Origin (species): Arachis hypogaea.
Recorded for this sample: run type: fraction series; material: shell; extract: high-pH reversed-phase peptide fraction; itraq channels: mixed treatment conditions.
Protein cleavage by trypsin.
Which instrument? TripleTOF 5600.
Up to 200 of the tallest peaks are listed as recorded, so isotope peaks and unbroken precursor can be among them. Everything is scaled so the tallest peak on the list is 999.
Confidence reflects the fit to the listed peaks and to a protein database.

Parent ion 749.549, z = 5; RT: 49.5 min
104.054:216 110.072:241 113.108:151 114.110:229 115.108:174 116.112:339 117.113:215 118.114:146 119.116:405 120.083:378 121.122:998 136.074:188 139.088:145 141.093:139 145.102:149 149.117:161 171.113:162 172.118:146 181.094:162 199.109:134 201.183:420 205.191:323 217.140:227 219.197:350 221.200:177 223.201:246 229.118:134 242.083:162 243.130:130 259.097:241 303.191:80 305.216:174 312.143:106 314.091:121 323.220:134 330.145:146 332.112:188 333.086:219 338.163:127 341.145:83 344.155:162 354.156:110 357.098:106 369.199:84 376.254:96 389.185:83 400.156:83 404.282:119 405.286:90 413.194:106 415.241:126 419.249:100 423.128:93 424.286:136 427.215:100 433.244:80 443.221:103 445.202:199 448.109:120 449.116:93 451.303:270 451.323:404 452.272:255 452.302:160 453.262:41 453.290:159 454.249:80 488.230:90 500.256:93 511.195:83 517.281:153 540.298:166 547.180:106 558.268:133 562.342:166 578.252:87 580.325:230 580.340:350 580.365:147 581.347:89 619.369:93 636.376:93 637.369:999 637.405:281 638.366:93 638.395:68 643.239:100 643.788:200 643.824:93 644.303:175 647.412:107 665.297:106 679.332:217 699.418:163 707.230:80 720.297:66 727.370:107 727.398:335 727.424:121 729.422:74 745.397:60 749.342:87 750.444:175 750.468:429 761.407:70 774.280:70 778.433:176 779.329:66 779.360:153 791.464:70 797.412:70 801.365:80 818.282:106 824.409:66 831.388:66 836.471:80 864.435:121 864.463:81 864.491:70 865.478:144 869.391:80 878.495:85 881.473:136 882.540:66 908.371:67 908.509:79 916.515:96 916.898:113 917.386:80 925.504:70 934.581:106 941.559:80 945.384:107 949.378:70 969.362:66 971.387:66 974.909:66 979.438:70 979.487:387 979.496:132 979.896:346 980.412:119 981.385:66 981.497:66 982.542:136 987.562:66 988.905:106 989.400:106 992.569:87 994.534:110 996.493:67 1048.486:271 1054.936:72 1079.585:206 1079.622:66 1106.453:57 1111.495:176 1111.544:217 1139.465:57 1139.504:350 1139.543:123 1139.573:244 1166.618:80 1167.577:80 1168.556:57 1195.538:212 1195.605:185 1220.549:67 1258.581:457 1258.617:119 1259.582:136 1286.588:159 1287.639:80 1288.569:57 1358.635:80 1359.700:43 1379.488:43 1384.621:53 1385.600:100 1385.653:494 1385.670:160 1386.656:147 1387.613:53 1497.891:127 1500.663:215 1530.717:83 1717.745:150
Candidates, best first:
* [+304.2054]-FQFHDC[+57.0215]FVN[+0.9840]GC[+57.0215]DGSMLLDDTPTMLGEK[+304.2054]	95%
Calculated mass: 3742.7237 Da | Matched intensity: 37% | Precursor neutral mass: 3742.709 Da | Residues whose order the peaks leave open: M15-T20, T22-L24
Peak annotations: imm(M) at 104.054 | imm(H) at 110.072 | tag reporter at 113.108 | tag reporter at 114.110 | tag reporter at 115.108 | tag reporter at 116.112 | tag reporter at 117.113 | tag reporter at 118.114 | tag reporter at 119.116 | tag reporter at 121.122 | internal PTM at 330.145 | internal N[+0.9840]GC[+57.0215] at 333.086 | internal GSML at 389.185 | internal QFH at 413.194 | internal DC[+57.0215]F at 423.128 | a1 at 424.286 | internal N[+0.9840]GC[+57.0215]D at 448.109 | y1 at 451.323 | b1 at 452.272 | internal PTMLG at 500.256 | y7^2+ at 540.298 | y2-H2O at 562.342 | b2 at 580.340 | y2 at 580.365 | b2 isotope at 581.347 | y3-H2O at 619.369 | y3 at 637.369 | y3 isotope at 638.366 | b7^2+ at 643.788 | a3 at 699.418 | b3 at 727.398 | b10^2+ at 779.360 | a4 at 836.471 | b4 at 864.463 | b12-NH3^2+ at 908.371 | b12^2+ at 916.898 | b13^2+ at 945.384 | b5 at 979.496 | b14-H2O^2+ at 979.896 | b14-NH3^2+ at 980.412 | y6 at 982.542 | b14^2+ at 988.905 | b14^2+ isotope at 989.400 | y7 at 1079.585 | b6 at 1139.543 | y20-H2O^2+ at 1220.549 | b7 at 1286.588 | b8 at 1385.653 | b8 isotope at 1386.656 | b9 at 1500.663 | b11 at 1717.745